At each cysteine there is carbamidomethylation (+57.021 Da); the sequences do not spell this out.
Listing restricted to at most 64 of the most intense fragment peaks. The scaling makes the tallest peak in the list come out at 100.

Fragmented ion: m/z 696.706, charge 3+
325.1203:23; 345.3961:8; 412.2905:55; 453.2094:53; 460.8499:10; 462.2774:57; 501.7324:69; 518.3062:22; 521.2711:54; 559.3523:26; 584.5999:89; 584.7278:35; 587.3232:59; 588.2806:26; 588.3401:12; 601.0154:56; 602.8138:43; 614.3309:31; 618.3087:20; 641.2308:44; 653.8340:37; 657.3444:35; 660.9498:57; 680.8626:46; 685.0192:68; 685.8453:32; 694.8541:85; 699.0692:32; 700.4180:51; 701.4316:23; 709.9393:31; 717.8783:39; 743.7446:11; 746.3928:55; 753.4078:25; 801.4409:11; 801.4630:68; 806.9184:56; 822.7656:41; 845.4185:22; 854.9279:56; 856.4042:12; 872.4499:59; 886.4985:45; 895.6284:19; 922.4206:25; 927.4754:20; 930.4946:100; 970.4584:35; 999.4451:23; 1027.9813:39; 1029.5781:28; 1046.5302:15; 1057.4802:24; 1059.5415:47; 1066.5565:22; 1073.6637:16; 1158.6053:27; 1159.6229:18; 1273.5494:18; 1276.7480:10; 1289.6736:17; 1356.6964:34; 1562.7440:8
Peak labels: b4+ = 412.2905, y9-H2O++ = 521.2711, b5+ = 559.3523, y5+ = 587.3232, b13-H2O++ = 685.8453, b13++ = 694.8541, y6+ = 700.4180, b8+ = 801.4630, b15-NH3++ = 806.9184, b16++ = 872.4499, y8+ = 930.4946, b10+ = 1029.5781, y9+ = 1059.5415, b11+ = 1158.6053
Peptide matches:
#1 KLGIFGGQDLEETIQNGIR | very likely
Modifications: none; Molecular formula: C91H150N26O30; Monoisotopic mass: 2087.1011 Da; Matched intensity: 32%; Bonds covered: 8 of 18; Source protein: ATP-binding protein (NEF87_004730, A0ABY6HY34); Location: 158-176; Protein's organism: Candidatus Lokiarchaeum; Precursor neutral mass: 2087.096 Da; Residues whose order the peaks leave open: K1-I4, G6-Q8, D9-L10, E12-T13, Q15-N16, G17-R19

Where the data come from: Origin (species): Candidatus Lokiarchaeum ossiferum. Conditions of this sample: material: formaldehyde-crosslinked cell lysate; treatment: anti-Lokiactin antibody pull-down; extract: immunoprecipitation, on-bead digest. Proteins were cut into peptides with trypsin. Acquisition was done on timsTOF HT.